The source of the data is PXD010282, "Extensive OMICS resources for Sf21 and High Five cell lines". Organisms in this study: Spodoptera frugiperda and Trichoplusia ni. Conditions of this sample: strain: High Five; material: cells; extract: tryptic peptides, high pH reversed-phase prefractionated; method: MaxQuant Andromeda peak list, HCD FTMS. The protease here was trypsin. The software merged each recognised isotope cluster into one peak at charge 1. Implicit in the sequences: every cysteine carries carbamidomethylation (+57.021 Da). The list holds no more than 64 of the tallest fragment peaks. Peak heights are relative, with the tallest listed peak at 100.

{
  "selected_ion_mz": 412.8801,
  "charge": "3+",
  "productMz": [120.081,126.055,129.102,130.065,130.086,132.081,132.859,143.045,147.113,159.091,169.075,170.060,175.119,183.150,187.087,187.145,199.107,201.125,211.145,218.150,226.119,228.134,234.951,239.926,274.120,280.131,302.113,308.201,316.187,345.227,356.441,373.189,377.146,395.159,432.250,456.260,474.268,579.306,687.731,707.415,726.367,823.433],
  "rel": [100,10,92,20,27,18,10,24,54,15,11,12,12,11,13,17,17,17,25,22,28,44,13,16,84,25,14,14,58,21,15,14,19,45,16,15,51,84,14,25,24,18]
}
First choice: DWLDKFDVAK
Conf.: firm
Runners-up: none found
Modifications: none
Matched intensity: 46%
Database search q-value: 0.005
Source protein: Exocyst complex component 8 (LOC113502834, A0A7E5WI46)
Order taken from the database: D1-W2, L3-D4, D7-V8
Annotation: 120.081 [imm(F)], 129.102 [y1-H2O], 130.086 [y1-NH3], 147.113 [y1], 159.091 [imm(W)], 201.125 [y2-NH3], 218.150 [y2], 274.120 [a2], 302.113 [b2], 432.250 [y4], 579.306 [y5], 707.415 [y6]